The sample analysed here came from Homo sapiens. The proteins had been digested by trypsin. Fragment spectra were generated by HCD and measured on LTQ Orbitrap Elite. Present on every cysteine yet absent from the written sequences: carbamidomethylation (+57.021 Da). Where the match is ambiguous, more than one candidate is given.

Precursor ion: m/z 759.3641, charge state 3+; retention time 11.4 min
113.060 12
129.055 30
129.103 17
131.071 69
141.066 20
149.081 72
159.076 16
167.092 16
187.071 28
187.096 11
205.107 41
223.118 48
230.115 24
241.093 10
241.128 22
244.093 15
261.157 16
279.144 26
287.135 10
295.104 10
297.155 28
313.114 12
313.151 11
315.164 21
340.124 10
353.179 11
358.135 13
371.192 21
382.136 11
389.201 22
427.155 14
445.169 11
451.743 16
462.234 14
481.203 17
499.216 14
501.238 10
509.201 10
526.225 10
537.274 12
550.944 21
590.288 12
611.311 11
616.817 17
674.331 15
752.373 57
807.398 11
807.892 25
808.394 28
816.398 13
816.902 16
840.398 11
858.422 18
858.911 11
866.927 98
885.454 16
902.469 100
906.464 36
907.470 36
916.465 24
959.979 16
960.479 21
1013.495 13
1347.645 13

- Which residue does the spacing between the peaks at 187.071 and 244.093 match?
  The gap comes to 57.022. The residue that fits is glycine (G), residue mass 57.021.

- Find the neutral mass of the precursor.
  The neutral mass is 2275.070 Da, from (m/z − 1.00728) × 3.

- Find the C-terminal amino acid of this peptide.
  Lysine, K.

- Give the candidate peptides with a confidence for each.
  ADGNSVTQGVDTTQPSKQSNNK
Probability correct: 0.99
Other contenders: none found

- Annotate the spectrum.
  129.103 → y1-H2O
159.076 → a2
187.071 → b2
230.115 → int TQ
244.093 → b3
261.157 → y2
287.135 → y5-NH3^2
313.151 → int QPS
340.124 → b4-H2O
358.135 → b4
427.155 → b5-H2O
445.169 → b5
451.743 → y8^2
462.234 → y4
526.225 → b6-H2O
590.288 → y5
616.817 → y11^2
674.331 → y12^2
752.373 → y14^2
807.398 → y15-H2O^2
807.892 → y15-NH3^2
808.394 → y15-NH3^2 13C
816.398 → y15^2
816.902 → y15^2 13C
858.422 → y16-NH3^2
866.927 → y16^2
885.454 → y8-NH3
902.469 → y8
907.470 → y17-H2O^2
916.465 → y17^2
959.979 → y18^2
960.479 → y18^2 13C
1013.495 → y9-NH3
1347.645 → y12

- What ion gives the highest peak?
  The ion observed at m/z 902.469 is y8. It represents the last 8 residues (PSKQSNNK), charge 1+.